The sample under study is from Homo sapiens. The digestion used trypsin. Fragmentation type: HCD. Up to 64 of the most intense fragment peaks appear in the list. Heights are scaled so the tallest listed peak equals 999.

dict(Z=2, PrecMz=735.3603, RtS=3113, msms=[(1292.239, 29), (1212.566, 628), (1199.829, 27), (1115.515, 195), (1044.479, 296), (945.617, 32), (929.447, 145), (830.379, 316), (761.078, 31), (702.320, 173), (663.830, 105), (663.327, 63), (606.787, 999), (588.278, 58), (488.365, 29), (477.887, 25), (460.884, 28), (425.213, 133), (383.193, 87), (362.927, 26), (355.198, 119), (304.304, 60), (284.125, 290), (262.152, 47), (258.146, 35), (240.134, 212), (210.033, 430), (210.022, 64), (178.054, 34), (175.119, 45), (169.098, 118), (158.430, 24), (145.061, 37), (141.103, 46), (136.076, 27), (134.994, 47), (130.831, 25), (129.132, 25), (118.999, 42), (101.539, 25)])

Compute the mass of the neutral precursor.
It is 1468.706 Da, since (m/z − 1.00728) × 2 gives that value.

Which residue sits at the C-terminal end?
R, arginine.

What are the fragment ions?
136.08 imm Y; 141.10 int PA-28; 145.06 b1; 169.10 int PA; 175.12 y1; 240.13 b2-18; 258.15 b2; 262.15 y2; 284.13 int PAD; 355.20 b3; 383.19 int PADV; 425.21 y3; 588.28 y4; 606.79 y10^2+; 663.33 y11^2+; 702.32 y5; 830.38 y6; 929.45 y7; 1044.48 y8; 1115.52 y9; 1212.57 y10

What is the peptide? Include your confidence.
1. [+43.0058]-TLPADVQNYYSR (prob. 0.99)